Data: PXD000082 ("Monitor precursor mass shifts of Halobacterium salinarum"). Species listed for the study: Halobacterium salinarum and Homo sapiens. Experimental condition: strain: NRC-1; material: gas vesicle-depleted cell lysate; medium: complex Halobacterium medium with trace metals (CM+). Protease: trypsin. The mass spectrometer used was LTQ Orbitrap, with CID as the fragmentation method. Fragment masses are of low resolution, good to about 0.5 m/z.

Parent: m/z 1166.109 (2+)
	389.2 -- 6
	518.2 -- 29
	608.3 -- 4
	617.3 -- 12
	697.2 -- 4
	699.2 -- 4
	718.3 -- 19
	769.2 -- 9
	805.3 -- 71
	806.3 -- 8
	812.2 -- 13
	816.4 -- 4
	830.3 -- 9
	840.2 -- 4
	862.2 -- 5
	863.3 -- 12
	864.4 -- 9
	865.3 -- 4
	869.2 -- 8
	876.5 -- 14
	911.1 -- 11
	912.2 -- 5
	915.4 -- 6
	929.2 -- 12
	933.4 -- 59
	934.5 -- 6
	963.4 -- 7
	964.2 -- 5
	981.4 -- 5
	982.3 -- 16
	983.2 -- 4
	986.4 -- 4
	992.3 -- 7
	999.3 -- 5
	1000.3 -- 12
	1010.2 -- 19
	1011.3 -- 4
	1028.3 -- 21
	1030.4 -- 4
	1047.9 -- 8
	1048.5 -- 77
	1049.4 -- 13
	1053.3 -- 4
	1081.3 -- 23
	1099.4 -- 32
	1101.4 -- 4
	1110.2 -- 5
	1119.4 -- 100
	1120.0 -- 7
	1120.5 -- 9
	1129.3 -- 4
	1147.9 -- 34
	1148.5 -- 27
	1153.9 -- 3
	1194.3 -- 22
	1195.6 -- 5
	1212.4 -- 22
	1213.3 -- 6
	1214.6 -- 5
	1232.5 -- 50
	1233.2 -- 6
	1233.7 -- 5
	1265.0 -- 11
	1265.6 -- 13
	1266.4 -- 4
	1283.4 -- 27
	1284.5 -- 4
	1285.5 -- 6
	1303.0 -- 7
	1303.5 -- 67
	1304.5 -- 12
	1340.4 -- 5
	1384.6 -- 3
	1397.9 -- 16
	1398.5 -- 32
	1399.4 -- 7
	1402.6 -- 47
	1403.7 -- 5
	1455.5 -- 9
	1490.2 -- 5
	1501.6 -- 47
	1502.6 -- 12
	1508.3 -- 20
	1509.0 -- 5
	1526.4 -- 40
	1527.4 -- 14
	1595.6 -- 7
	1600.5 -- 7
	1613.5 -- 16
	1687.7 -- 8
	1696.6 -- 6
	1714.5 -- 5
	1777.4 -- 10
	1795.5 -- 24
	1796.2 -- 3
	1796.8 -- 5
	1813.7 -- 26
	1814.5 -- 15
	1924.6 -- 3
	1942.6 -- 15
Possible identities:
  LLSDSGASVVVALADGASTVEDVR | high, 99%
Monoisotopic mass: 2330.1965 Da | Cleavages seen: 14 of 23 | Taxon: Halobacterium salinarum | Measured neutral mass: 2330.203 Da | Termini: one end was not made by the enzyme | Order not shown by the fragments: L1-A7, S8-V9, D22-R24
Interpreted peaks:
y3: 389.2
y4: 518.2
y5: 617.3
y6: 718.3
y7: 805.3
y7 M+1: 806.3
b9-H2O: 812.2
b9: 830.3
y8: 876.5
y9-H2O: 915.4
b10: 929.2
y9: 933.4
y9 M+1: 934.5
a11 or y21-H2O++: 1000.3
b11-H2O: 1010.2
b11-H2O M+1: 1011.3
b11: 1028.3
y10-H2O: 1030.4
y10: 1048.5
y10 M+1: 1049.4
b12: 1099.4
y11-H2O: 1101.4
y11: 1119.4
b13: 1212.4
b13 M+1: 1213.3
y12: 1232.5
b14-H2O: 1265.6
b14-H2O M+1: 1266.4
b14: 1283.4
b14 M+1: 1284.5
y13-H2O: 1285.5
y13: 1303.5
y13 M+1: 1304.5
y14-H2O: 1384.6
b15: 1398.5
b15 M+1: 1399.4
y14: 1402.6
y14 M+1: 1403.7
b16: 1455.5
y15: 1501.6
y15 M+1: 1502.6
b17: 1526.4
b17 M+1: 1527.4
b18-H2O: 1595.6
b18: 1613.5
y17: 1687.7
b19-H2O: 1696.6
b20: 1813.7
b20 M+1: 1814.5
b21: 1942.6